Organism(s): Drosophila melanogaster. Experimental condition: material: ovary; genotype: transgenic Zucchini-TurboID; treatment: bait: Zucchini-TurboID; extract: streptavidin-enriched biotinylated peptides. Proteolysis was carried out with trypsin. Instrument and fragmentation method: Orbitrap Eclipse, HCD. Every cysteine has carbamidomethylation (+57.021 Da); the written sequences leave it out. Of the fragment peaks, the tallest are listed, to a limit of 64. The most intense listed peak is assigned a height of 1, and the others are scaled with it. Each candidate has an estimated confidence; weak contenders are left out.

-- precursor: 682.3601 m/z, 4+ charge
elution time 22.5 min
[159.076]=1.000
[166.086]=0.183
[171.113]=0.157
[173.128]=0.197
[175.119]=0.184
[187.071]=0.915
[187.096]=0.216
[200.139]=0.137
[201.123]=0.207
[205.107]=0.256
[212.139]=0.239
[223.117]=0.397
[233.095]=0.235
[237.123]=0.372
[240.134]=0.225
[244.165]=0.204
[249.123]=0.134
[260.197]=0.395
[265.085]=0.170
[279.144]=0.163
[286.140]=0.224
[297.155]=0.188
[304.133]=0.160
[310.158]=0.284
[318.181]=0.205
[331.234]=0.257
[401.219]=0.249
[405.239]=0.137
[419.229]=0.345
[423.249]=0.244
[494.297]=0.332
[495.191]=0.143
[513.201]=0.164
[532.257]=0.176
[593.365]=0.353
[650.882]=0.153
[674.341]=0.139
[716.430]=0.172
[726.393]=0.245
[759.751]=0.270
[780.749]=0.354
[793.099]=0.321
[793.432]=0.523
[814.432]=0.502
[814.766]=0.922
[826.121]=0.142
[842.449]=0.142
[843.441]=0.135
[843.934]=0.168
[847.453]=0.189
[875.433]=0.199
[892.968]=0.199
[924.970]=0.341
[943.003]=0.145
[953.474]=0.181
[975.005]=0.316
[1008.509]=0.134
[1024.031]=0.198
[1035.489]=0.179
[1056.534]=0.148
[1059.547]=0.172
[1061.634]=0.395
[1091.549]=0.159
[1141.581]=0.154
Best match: DAVTYTEHAKRKTVTAM[+15.9949]DVVYALK
Match probability: 90%
Next best: none
Formula: C120H196N32O38S | Matched intensity: 36% | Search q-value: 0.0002 | Source protein: Histone H4 (His4, P84040) | Position in protein: 69-92 | Measured neutral mass: 2725.411 Da | Residues the ladder does not order: D1-A2, T6-V19, L23-K24
Ion assignments: 159.08: a2 | 187.07: b2 | 260.20: y2 | 286.14: b3 | 331.23: y3 | 494.30: y4 | 593.37: y5 | 726.39: y19^3 | 780.75: y20^3 | 814.43: y21^3 | 814.77: y21^3 13C | 842.45: b15-H2O^2 | 847.45: y22^3 | 1008.51: y9-NH3